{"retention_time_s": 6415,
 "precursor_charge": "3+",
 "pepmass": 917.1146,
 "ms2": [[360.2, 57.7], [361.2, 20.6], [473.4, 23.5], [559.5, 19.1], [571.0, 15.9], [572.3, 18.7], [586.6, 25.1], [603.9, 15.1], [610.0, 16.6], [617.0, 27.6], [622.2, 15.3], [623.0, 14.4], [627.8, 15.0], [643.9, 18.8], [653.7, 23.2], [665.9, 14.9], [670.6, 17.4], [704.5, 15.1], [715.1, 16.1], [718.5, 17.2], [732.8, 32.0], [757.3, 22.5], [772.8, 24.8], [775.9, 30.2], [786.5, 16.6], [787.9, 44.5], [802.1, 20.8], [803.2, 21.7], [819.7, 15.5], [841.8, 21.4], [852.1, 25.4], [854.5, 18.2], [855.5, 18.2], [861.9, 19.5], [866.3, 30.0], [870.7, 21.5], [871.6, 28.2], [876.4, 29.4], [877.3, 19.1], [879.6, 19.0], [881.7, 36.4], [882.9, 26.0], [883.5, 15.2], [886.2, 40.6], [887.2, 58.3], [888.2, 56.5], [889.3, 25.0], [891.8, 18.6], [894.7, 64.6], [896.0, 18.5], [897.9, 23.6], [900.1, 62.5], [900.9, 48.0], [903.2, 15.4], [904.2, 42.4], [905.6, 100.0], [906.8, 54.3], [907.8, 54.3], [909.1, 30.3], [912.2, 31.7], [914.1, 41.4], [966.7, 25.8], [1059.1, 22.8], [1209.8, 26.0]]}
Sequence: WALATDDVADGGAALLQDYAC[+57.0215]VLGQR 90%
Molecular formula: C119H185N33O40S
Precursor error: +1.5 ppm
Explained intensity: 15%
Organism: Methylorubrum extorquens
Order taken from the database: W1-A9, D10-A14, Q17-D18, Y19-A20, C21-V22, G24-R26
Matched peaks: {"y3": 360.2, "y3 isotope": 361.2, "y4": 473.4, "y12²⁺": 718.5, "y6": 732.8, "y7-NH3": 786.5, "b8-H2O": 854.5, "y17²⁺": 904.2, "y8": 966.7, "y10": 1209.8}

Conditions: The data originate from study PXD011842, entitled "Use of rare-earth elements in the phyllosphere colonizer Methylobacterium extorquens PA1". Organism: Methylorubrum extorquens PA1. Experimental condition: strain: PA1; material: bacterial cells; setting: in planta (Arabidopsis thaliana phyllosphere). Digestion was done with trypsin. Instrument: Orbitrap Fusion, HCD. Fragment masses are of low resolution, good to about 0.5 m/z.